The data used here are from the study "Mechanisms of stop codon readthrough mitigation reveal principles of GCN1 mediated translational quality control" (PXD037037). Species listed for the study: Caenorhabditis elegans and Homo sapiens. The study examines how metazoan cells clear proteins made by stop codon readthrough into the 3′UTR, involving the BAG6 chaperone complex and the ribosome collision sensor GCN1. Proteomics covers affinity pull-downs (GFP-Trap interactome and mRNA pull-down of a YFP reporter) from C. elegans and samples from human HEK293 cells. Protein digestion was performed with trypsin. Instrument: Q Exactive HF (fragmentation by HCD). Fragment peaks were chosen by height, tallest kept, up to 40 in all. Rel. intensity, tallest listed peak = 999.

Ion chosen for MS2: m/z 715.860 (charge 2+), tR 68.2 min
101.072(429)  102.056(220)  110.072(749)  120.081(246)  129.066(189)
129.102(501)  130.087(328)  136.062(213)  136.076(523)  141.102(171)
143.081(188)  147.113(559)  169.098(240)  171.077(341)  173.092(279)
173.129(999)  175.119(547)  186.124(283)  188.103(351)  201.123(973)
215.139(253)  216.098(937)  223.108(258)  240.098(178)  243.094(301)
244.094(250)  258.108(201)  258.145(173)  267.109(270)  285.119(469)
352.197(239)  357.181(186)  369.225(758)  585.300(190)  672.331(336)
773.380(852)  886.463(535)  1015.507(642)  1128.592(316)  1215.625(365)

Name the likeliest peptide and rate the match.
NTSLEITSSEPPR
Match probability: 99%
Other possibilities: none

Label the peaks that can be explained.
imm E 102.056
internal-SL-CO 173.129
y1 175.119
a2 188.103
internal-SL 201.123
internal-IT 215.139
b2 216.098
b3-H2O 285.119
y3-NH3 352.197
y3 369.225
y5 585.300
y6 672.331
y7 773.380
y8 886.463
y9 1015.507
y10 1128.592
y11 1215.625

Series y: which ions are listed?
y1, y3, y5, y6, y7, y8, y9, y10 and y11.

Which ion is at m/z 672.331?
m/z 672.331 corresponds to y6, i.e. the last 6 residues (SSEPPR), charge 1+.